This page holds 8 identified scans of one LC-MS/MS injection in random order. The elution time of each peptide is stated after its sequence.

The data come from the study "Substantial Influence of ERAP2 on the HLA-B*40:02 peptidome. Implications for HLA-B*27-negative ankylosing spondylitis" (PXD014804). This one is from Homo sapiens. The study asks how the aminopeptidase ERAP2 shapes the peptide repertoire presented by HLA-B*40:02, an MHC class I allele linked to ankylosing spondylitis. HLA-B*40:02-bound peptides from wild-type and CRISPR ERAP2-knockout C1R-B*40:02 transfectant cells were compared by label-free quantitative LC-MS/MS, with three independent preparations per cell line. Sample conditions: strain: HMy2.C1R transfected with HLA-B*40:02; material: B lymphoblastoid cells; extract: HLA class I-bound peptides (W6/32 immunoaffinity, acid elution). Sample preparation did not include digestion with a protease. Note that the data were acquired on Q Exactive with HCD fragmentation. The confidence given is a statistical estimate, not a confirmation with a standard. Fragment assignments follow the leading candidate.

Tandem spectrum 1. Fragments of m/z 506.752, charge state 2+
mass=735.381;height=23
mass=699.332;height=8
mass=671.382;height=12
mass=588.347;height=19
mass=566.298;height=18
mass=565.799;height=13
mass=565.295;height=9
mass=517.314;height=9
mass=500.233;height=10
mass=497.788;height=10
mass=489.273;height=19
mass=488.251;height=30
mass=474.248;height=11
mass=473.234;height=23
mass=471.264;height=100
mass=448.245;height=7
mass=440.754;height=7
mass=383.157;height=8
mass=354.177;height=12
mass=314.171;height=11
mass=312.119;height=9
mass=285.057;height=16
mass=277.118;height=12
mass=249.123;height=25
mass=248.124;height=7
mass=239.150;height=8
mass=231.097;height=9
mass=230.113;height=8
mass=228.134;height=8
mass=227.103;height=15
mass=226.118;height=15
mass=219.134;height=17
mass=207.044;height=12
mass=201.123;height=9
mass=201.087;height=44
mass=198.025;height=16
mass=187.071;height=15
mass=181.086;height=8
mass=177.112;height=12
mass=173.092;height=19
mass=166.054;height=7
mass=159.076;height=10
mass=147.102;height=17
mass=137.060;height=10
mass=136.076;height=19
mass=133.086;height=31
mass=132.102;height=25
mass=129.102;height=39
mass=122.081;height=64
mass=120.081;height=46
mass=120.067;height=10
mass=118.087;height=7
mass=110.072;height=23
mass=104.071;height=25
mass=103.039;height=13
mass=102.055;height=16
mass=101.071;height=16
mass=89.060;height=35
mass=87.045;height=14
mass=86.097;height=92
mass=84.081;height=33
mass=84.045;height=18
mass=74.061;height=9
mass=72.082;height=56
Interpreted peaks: y_1 +T 120.067, y_2 +Q 248.124, y_4 +PQ 473.234, y_6 +PE 699.332, b_2 +AE 201.087, b_3 +L 314.171, y_1-18 102.055, y_2-18 230.113, y_2-17 231.097, a_2 173.092, imm T 74.061, imm E-18 84.045, imm L/I 86.097, imm Q 101.071
ID: AELPEPQQT
P(correct): 0.98
tR = 45.1 min

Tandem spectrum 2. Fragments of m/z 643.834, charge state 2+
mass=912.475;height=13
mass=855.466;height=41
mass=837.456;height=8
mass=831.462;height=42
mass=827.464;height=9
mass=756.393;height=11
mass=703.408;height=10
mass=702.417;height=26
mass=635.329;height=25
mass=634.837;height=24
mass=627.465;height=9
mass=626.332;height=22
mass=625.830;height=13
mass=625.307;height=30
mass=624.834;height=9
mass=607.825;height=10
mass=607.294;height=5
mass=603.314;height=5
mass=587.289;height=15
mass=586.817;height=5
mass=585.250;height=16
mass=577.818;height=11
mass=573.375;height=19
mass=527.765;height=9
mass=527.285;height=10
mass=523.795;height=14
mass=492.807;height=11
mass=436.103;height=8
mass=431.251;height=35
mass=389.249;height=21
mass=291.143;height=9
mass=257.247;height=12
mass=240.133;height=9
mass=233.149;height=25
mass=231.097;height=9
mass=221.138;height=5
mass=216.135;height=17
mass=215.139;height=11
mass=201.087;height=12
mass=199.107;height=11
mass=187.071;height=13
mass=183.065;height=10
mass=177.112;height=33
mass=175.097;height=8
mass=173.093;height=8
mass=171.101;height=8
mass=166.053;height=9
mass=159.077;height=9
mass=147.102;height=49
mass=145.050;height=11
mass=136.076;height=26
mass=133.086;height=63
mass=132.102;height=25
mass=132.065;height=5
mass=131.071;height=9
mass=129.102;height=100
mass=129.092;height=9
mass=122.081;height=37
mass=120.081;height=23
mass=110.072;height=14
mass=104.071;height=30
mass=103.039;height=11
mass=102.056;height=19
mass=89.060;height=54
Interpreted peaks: y_1 +L 132.102, y_2 +T 233.149, y_3 +R 389.249, y_5 +AI 573.375, y_6 +E 702.417, y_7 +E 831.462, y_9^2 +SK 523.795, b_5 585.250, b_9^2 527.765, y_2-18 215.139, p-18^2 634.837, p-17^2 635.329, imm E 102.056
ID: [Gln->pyro-Glu]-QESKEEAIRTL
P(correct): 0.99
tR = 54.1 min

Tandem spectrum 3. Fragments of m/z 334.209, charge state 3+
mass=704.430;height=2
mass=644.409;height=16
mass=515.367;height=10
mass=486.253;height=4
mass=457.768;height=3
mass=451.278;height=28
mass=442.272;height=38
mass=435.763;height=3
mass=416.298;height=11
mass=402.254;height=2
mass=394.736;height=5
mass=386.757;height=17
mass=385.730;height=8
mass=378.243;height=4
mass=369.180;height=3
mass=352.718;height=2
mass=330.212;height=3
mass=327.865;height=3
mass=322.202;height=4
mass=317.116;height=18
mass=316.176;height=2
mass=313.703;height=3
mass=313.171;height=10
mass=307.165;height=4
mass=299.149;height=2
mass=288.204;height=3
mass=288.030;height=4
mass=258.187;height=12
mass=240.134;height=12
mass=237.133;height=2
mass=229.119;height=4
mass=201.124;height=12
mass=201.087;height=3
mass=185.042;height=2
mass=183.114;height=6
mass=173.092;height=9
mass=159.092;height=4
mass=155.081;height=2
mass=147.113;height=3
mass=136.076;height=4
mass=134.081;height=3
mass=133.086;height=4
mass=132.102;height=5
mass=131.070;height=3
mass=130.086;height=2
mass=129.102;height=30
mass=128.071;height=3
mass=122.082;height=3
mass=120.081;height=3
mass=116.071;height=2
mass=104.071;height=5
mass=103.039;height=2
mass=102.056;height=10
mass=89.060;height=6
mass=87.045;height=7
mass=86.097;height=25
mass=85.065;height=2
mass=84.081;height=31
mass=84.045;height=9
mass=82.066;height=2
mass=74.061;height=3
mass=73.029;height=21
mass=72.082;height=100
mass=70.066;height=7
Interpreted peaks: y_1 +L 132.102, y_2 +R 288.204, y_3 +K 416.298, y_4 +V 515.367, y_4^2 258.187, y_5 +E 644.409, y_6^2 +K 386.757, y_7^2 +E 451.278, b_2 +VE 229.119, b_4 +KE 486.253, y_5-18^2 313.703, y_6-17^2 378.243, y_7-18^2 442.272, a_2 201.124, imm V 72.082, imm E-18 84.045, imm K-17 84.081, imm L/I 86.097, imm E 102.056
ID: VEKEVKRL
P(correct): 0.99
tR = 19.8 min

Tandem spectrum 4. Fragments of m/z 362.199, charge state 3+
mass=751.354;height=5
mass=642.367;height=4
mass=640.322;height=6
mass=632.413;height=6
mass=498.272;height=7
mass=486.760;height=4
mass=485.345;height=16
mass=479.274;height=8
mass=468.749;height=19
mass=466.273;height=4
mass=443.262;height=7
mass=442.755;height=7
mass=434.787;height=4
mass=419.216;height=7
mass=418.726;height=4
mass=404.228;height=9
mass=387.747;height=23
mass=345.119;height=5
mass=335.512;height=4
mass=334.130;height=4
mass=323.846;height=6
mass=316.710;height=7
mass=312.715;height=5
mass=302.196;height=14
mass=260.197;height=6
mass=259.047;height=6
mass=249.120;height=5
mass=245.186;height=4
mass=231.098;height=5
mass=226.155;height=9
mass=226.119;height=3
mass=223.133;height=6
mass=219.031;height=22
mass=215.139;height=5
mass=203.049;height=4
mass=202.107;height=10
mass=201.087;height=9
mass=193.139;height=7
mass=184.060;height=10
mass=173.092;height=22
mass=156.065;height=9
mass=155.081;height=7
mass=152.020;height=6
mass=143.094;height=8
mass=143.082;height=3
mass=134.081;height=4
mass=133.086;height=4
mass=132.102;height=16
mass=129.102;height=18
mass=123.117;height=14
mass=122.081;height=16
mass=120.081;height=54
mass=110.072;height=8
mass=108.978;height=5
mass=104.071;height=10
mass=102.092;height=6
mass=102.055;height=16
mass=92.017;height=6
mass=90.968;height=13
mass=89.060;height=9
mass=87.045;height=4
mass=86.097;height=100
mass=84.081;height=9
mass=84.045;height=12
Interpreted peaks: y_1 +L 132.102, y_2 +I 245.186, y_5 +LM[Oxidation]H 642.367, y_7^2 +NK 442.755, b_2 +AE 201.087, y_8-18^2 498.272, a_2 173.092, imm E-18 84.045, imm K-17 84.081, imm L/I 86.097, imm E 102.055, imm H 110.072, y_7^2 M+1 443.262
ID: AENKLM[Oxidation]HIL
P(correct): 0.98
tR = 52.2 min

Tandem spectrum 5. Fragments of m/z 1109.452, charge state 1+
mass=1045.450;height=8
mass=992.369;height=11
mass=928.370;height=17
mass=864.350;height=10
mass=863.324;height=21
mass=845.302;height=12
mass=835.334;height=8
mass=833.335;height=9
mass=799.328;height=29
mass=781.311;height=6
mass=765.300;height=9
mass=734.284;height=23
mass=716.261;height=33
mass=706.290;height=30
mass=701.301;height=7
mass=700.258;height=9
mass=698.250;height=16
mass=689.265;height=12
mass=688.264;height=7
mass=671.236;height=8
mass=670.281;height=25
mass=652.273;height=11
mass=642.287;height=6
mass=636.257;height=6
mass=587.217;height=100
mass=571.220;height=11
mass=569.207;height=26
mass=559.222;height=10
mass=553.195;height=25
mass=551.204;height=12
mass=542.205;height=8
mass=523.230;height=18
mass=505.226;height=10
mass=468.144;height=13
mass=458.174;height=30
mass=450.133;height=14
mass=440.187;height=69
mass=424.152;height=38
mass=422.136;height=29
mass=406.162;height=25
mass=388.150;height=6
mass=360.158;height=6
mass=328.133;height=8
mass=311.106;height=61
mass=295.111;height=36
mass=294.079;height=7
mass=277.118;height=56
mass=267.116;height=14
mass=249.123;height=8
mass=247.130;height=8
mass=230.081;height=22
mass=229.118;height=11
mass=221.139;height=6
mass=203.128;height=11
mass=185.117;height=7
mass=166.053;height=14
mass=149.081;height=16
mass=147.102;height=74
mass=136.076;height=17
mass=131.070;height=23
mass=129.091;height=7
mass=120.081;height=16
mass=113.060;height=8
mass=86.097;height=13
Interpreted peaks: y_2 +EV 247.130, y_4 +FE 523.230, y_5 +M[Oxidation] 670.281, y_6 +Y 833.335, b_2 +FE 277.118, b_3 +Y 440.187, b_4 +M[Oxidation] 587.217, b_5 +F 734.284, b_6 +E 863.324, b_7 +E 992.369, y_2-18 229.118, y_4-18 505.226, y_5-18 652.273, b_4-18 569.207, b_5-18 716.261, b_6-64 799.328, b_6-18 845.302, b_7-64 928.370, a_2 249.123, a_4 559.222, a_5 706.290, a_6 835.334, p-64 1045.450, FEE-18 internal 388.150, FEE internal 406.162, M[Oxidation]FE internal 424.152, YM[Oxidation]F internal 458.174, M[Oxidation]FEE internal 553.195, imm F 120.081, imm Y 136.076
ID: FEYM[Oxidation]FEEV
P(correct): 0.99
tR = 83.8 min

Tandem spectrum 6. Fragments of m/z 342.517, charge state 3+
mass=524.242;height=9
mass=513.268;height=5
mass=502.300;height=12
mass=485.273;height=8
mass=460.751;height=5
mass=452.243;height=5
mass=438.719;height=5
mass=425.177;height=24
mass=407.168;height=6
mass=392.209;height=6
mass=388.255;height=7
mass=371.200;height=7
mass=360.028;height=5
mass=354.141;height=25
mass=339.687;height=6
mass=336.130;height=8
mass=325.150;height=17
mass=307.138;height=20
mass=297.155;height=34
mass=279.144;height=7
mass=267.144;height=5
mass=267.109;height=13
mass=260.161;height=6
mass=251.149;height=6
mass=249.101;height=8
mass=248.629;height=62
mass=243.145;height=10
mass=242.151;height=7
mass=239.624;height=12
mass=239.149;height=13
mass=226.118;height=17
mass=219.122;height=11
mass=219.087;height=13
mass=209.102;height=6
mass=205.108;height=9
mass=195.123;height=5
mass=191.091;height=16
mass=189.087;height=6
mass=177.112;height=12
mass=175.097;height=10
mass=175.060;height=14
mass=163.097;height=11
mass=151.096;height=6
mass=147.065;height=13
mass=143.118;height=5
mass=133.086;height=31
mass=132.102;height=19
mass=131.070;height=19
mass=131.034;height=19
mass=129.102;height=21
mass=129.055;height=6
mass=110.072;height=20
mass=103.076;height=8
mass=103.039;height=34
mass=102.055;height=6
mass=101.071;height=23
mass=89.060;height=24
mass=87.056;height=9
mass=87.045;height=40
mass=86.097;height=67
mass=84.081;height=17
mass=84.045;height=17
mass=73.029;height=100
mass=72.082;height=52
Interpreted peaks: y_1 +L 132.102, y_2 +Q 260.161, y_3 +K 388.255, y_4 +N 502.300, b_3 +SEH 354.141, b_4 +A 425.177, b_5 +V 524.242, y_2-18 242.151, y_4-17 485.273, y_8-18^2 460.751, b_3-18 336.130, b_4-18 407.168, b_8-18^2 438.719, a_2 189.087, imm V 72.082, imm E-18 84.045, imm K-17 84.081, imm L/I 86.097, imm N 87.056, imm Q 101.071, imm E 102.055, imm H 110.072
ID: SEHAVNKQL
P(correct): 0.99
tR = 21.9 min

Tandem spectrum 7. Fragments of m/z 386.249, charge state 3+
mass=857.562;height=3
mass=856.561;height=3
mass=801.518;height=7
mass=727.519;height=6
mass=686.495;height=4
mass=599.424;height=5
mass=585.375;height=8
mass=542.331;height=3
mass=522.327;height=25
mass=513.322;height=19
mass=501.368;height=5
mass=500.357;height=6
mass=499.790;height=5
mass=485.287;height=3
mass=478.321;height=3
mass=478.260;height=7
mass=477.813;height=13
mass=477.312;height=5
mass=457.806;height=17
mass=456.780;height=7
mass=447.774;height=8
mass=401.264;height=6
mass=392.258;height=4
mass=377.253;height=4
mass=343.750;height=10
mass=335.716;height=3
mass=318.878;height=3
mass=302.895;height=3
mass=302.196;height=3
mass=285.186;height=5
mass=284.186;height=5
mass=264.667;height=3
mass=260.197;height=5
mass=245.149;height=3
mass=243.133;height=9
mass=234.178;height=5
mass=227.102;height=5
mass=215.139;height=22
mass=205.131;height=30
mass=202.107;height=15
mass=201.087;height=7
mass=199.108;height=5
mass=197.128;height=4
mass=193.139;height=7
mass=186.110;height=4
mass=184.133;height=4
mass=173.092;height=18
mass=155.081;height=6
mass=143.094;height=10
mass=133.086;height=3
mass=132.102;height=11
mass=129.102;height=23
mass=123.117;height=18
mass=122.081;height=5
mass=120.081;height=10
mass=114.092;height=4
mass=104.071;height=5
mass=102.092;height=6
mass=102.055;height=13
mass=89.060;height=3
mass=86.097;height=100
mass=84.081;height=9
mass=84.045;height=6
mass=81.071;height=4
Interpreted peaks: y_1 +L 132.102, y_2 +K 260.197, y_6 686.495, y_6^2 343.750, y_7 +D 801.518, y_7^2 401.264, y_8^2 +L 457.806, y_9^2 +E 522.327, b_2 +IE 243.133, b_9^2 513.322, y_1-18 114.092, y_7-18^2 392.258, a_2 215.139, imm E-18 84.045, imm K-17 84.081, imm L/I 86.097, imm E 102.055
ID: IELDGKKIKL
P(correct): 0.99
tR = 62.3 min

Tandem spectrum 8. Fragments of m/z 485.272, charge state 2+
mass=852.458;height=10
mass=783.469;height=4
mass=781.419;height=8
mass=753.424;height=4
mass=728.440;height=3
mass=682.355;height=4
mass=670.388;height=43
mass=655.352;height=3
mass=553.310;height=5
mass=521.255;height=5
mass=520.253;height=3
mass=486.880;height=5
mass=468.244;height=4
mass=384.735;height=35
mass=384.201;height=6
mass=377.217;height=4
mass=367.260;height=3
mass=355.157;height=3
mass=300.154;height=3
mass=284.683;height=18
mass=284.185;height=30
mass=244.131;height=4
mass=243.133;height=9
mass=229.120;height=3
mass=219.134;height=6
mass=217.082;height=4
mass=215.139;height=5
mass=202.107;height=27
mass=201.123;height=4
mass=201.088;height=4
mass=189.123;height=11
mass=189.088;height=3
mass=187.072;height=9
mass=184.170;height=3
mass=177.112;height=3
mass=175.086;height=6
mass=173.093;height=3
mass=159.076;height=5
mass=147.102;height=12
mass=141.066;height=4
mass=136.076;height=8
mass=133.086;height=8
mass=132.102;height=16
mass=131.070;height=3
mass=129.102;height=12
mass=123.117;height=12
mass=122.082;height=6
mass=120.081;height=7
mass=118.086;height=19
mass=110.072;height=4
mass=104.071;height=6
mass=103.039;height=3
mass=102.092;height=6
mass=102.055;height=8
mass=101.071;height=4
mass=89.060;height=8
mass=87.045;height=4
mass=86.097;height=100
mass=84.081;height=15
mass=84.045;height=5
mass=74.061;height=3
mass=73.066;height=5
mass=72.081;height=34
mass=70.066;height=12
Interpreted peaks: y_1 +V 118.086, y_2 +A 189.123, y_6 670.388, y_7 +I 783.469, b_2 +AD 187.072, b_3 +I 300.154, b_5 +PR 553.310, b_6 +E 682.355, b_7 +V 781.419, b_8 +A 852.458, a_2 159.076, a_7 753.424, DI-28 internal 201.123, DI internal 229.120, imm P 70.066, imm V 72.081, imm E-18 84.045, imm L/I 86.097, imm E 102.055
ID: ADIPREVAV
P(correct): 0.99
tR = 55.2 min